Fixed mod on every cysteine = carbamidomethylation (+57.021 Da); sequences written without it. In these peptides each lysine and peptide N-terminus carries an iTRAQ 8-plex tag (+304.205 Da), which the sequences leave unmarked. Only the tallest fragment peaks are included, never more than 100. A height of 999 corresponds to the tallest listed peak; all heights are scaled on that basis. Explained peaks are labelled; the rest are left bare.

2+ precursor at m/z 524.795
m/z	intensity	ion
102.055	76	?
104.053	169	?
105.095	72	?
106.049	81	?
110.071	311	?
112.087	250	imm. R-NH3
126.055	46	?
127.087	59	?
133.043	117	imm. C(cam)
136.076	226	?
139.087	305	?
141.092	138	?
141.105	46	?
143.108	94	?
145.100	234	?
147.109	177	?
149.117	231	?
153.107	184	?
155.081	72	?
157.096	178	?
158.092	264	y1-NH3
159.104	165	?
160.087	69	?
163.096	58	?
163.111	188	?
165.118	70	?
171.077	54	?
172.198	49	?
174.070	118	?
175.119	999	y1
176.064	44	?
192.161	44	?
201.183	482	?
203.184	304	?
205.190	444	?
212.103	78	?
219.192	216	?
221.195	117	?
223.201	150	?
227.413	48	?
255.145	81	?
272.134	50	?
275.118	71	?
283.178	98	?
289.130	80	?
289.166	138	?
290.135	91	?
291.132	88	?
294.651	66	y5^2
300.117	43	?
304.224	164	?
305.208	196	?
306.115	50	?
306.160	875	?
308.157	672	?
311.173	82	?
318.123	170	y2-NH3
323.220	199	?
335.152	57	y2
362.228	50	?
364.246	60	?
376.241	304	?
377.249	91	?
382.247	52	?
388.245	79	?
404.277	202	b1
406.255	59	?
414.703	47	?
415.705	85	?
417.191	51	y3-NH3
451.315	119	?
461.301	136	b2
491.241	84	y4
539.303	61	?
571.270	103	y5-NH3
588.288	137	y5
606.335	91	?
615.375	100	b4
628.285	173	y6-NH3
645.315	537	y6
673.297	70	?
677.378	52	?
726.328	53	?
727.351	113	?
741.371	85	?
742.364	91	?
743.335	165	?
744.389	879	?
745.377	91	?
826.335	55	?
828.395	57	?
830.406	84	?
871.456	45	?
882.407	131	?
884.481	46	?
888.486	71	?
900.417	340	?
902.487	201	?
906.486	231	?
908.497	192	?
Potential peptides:
1. VGPGVCR, 98%
Chemical formula: C37[13C]7H77N14[15N]O12S | Intensity explained: 22% | Cleavages seen: 6 of 6 | Precursor neutral mass: 1047.575 Da

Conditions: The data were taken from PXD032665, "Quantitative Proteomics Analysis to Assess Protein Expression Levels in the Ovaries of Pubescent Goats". Species: Capra hircus. Recorded for this sample: strain: Anhui white goat; material: ovary; itraq mix: prepubertal and pubertal ovaries. Protease for the digest: trypsin. The experiment used Q Exactive HF as its mass spectrometer.